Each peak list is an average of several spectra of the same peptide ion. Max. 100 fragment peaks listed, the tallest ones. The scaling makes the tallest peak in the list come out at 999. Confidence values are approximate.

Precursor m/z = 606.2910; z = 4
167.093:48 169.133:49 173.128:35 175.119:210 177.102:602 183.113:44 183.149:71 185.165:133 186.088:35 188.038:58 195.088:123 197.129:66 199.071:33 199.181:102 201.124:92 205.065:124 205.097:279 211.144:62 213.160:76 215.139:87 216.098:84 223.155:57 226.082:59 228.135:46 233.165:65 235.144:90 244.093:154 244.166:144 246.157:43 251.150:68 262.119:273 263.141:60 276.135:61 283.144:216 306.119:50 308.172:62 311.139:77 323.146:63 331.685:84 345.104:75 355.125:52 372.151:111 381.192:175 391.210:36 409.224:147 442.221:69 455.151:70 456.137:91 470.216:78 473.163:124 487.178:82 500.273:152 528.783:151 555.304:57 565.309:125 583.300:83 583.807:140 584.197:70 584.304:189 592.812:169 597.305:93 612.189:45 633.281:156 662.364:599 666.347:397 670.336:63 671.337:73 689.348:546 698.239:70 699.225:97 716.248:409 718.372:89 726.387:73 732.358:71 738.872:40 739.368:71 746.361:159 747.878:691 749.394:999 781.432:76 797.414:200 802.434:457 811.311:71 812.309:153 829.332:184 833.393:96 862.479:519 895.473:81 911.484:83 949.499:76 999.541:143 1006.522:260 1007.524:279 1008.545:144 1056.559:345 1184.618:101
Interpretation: NEQDGGDLVYFQGHISPGVYAR (0.99)
Modifications: none | Matched intensity: 60% | Bonds covered: 17 of 21 | Source protein: Pyruvate dehydrogenase E1 component (aceE, P0AFG8) | Protein positions: 130-151 | Residues the ladder does not order: N1-E2, G5-D7, G18-V19
Peak assignments: internal GH-CO (167.093), internal IS-CO (173.128), y1 (175.119), internal IS-H2O (183.113), internal LV-CO (185.165), internal QG (186.088), internal GH (195.088), internal IS (201.124), internal LV (213.160), a2 (216.098), internal HI-CO (223.155), b2-H2O (226.082), internal VY-CO (235.144), b2 (244.093), y2 (246.157), internal HI (251.150), internal VY (263.141), internal FQ (276.135), internal YF-CO (283.144), internal GHI (308.172), internal YF (311.139), internal QGH (323.146), y6^2 (331.685), internal DGGD (345.104), b3-NH3 (355.125), b3 (372.151), y3-H2O (391.210), y3 (409.224), internal FQGH (470.216), b4 (487.178), y9^2 (500.273), y10^2 (528.783), y5 (565.309), y11-H2O^2 (583.807), b6-NH3 (584.197), y11-NH3^2 (584.304), y11^2 (592.812), y6 (662.364), y12^2 (666.347), b7-H2O (698.239), b7-NH3 (699.225), b7 (716.248), y13-H2O^2 (738.872), y13-NH3^2 (739.368), y13^2 (747.878), y7 (749.394), y14^2 (797.414), b8-NH3 (812.309), b8 (829.332), y8 (862.479), y9 (999.541), y10 (1056.559), y11 (1184.618)

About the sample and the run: The sample comes from Escherichia coli. The data were collected using HCD fragmentation.